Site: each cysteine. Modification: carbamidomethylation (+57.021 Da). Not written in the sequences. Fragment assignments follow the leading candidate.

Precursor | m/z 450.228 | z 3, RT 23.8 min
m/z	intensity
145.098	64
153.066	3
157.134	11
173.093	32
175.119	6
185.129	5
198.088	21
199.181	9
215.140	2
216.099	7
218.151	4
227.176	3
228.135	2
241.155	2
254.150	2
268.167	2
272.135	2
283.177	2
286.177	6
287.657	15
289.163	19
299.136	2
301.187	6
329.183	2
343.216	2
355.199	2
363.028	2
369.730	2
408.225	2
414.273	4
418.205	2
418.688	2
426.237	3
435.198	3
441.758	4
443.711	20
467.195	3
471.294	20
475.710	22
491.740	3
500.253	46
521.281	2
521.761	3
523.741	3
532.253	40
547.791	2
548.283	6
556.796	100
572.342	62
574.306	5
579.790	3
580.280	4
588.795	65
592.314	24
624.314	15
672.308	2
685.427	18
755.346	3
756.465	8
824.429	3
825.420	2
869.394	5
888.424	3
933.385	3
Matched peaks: 175.119 -> y1; 289.163 -> y2; 418.205 -> y3; 574.306 -> y4; 287.657 -> y4(2+); 418.688 -> y6(2+); 475.710 -> y7(2+); 532.253 -> y8(2+); 588.795 -> y9(2+); 624.314 -> y10(2+); 173.093 -> b2; 286.177 -> b3; 272.135 -> y2-NH3; 672.308 -> y5-NH3; 933.385 -> y7-NH3; 443.711 -> y7-CH4SO(2+); 467.195 -> y7-NH3(2+); 500.253 -> y8-CH4SO(2+); 523.741 -> y8-NH3(2+); 556.796 -> y9-CH4SO(2+); 579.790 -> y9-H2O(2+); 580.280 -> y9-NH3(2+); 592.314 -> y10-CH4SO(2+); 268.167 -> b3-H2O; 145.098 -> a2; 157.134 -> internal AL-CO; 185.129 -> internal AL; 199.181 -> internal LL-CO; 227.176 -> internal LL; 228.135 -> internal LN
Sequence: TALLNM[Oxidation]DRENR (prob. 99%)
PTMs: oxidation on M6; Elemental formula: C53H93N19O20S; Theoretical neutral mass: 1347.6565 Da; Bond coverage: 9 of 10; Source protein: Cadherin-6 (CDH6, P55285); Taxon: Homo sapiens; Observed mass: 1347.662 Da; Stretches of unproven order: M6-D7

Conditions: The biological source of the sample is Homo sapiens. Digestion protease: trypsin. For these spectra the fragmentation method was HCD.